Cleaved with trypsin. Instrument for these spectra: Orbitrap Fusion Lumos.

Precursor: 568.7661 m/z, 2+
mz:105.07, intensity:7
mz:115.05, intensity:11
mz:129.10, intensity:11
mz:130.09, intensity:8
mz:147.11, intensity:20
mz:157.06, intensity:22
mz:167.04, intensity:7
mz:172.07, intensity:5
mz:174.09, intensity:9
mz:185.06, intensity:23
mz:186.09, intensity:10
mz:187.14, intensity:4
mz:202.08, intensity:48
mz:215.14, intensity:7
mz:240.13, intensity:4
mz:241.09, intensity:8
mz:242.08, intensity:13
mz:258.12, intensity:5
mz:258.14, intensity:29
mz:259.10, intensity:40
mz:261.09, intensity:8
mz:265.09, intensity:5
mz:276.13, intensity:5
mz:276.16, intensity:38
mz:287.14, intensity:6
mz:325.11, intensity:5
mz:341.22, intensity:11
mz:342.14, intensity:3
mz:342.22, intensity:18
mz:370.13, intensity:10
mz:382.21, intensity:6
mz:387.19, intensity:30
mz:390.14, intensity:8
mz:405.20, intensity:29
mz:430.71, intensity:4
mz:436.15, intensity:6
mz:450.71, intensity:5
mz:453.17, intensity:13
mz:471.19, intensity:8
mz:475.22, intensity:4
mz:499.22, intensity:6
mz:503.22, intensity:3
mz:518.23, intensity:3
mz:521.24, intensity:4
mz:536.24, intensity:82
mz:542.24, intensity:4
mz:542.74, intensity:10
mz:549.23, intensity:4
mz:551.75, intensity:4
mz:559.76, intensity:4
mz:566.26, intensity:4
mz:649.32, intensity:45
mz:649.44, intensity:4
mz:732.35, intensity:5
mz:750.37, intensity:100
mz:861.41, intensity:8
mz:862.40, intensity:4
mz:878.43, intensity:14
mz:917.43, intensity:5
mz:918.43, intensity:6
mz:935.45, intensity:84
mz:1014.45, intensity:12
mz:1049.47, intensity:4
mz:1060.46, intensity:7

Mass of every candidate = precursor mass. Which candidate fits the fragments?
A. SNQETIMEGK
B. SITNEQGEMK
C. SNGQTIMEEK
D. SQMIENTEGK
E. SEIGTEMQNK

C

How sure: high
Peaks accounted for:
y6 750.37
y8 935.45
y4 536.24
b2 202.08
y5 649.32
b3 259.10
y2 276.16
y3-H2O 387.19
y2-H2O 258.14
y3 405.20
b2-NH3 185.06
y1 147.11
y7 878.43
b3-NH3 242.08
y1-H2O 129.10
int. GQ 186.09
b4-NH3 370.13
a2 174.09
y7-NH3 861.41
b5-NH3 471.19
b3-H2O 241.09
int. ME 261.09
y1-NH3 130.09
int. TI 215.14
y8-NH3 918.43
int. GQT 287.14
y8-H2O 917.43
y6-H2O 732.35
int. NG 172.07
parent-H2O^2+ 559.76
y7-H2O^2+ 430.71
int. TIME 475.22
int. TI-CO 187.14
y4-H2O 518.23